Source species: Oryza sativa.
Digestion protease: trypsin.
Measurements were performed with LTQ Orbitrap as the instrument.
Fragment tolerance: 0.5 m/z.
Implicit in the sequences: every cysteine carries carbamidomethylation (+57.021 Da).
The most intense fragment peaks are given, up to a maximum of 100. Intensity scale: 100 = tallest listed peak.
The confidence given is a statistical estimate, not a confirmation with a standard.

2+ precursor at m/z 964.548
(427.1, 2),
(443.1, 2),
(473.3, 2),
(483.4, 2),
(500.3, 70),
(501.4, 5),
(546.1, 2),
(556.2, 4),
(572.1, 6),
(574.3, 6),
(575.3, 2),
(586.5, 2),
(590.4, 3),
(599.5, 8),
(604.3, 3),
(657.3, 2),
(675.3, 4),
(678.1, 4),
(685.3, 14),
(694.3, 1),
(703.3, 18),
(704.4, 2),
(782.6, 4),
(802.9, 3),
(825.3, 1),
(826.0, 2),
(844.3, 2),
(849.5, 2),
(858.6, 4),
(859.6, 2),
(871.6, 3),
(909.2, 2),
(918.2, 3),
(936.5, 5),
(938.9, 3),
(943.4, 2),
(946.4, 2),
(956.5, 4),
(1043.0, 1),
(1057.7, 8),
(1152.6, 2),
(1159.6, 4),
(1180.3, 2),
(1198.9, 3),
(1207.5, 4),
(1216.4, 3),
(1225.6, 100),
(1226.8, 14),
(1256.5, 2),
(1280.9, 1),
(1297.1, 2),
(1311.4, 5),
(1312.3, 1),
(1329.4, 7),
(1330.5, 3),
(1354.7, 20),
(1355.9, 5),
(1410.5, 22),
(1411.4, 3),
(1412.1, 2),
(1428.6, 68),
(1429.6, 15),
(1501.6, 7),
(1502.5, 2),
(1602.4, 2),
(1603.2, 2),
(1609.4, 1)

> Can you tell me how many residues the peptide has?
Length: 17 residues.

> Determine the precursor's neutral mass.
Evaluating 2 × (m/z − 1.00728) gives 1927.081 Da.

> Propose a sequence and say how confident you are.
  LVLTFEPATPFLVPLDR (99%)

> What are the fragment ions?
- 427.1: b4
- 500.3: y4
- 501.4: y4 M+1
- 574.3: b5
- 575.3: b5 M+1
- 599.5: y5
- 675.3: a6
- 678.1: y12 2+
- 685.3: b6-H2O
- 703.3: b6
- 704.4: b6 M+1
- 782.6: b7-H2O
- 858.6: y15 2+
- 871.6: b8
- 956.5: y8
- 1057.7: y9
- 1207.5: y11-H2O
- 1225.6: y11
- 1226.8: y11 M+1
- 1354.7: y12
- 1355.9: y12 M+1
- 1410.5: b13-H2O
- 1411.4: b13-H2O M+1
- 1428.6: b13
- 1429.6: b13 M+1
- 1501.6: y13
- 1502.5: y13 M+1

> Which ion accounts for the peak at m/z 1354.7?
The annotation at m/z 1354.7 is y12, which stands for the last 12 residues (EPATPFLVPLDR), charge 1+.

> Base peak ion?
That's y11 at m/z 1225.6, in other words the last 11 residues (PATPFLVPLDR), charge 1+.

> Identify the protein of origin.
Uncharacterized protein (OsJ_25347, B9FUI2), residues 781 to 797.